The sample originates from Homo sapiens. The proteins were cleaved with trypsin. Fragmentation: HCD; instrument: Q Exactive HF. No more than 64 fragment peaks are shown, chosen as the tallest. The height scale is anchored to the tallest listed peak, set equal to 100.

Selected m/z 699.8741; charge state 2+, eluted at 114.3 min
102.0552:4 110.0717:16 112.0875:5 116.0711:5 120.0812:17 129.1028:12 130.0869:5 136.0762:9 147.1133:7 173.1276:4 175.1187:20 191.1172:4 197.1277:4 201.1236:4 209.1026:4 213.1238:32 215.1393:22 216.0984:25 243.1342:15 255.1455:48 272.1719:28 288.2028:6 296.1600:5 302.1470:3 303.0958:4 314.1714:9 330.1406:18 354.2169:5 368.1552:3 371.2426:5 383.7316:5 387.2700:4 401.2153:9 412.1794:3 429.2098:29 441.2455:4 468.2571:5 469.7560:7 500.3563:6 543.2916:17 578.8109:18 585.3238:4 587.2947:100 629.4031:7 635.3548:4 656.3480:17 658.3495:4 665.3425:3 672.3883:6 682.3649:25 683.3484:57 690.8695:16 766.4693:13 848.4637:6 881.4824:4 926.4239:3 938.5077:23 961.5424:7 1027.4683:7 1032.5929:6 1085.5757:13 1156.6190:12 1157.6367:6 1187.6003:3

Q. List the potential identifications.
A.
* ELAFGDHELVIR (0.99)

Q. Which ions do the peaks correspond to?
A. 102.0552 [a1], 110.0717 [Imm-H], 112.0875 [Imm-R-NH3], 120.0812 [Imm-F], 175.1187 [y1], 215.1393 [a2], 243.1342 [b2], 288.2028 [y2], 296.1600 [b3-H2O], 314.1714 [b3], 383.7316 [y6++], 387.2700 [y3], 441.2455 [y7++], 469.7560 [y8++], 500.3563 [y4], 543.2916 [y9++], 578.8109 [y10++], 629.4031 [y5], 635.3548 [y11++], 690.8695 [p-H2O++], 766.4693 [y6], 881.4824 [y7], 938.5077 [y8], 1085.5757 [y9], 1156.6190 [y10]

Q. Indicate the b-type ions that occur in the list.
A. b2 and b3.

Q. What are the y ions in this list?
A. y1, y2, y3, y4, y5, y6, y7, y8, y9, y10 and y11.

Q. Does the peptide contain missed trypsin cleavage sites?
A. There are none.

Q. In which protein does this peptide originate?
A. Sodium/hydrogen exchanger 6 (SLC9A6, Q92581), residues 664 to 675.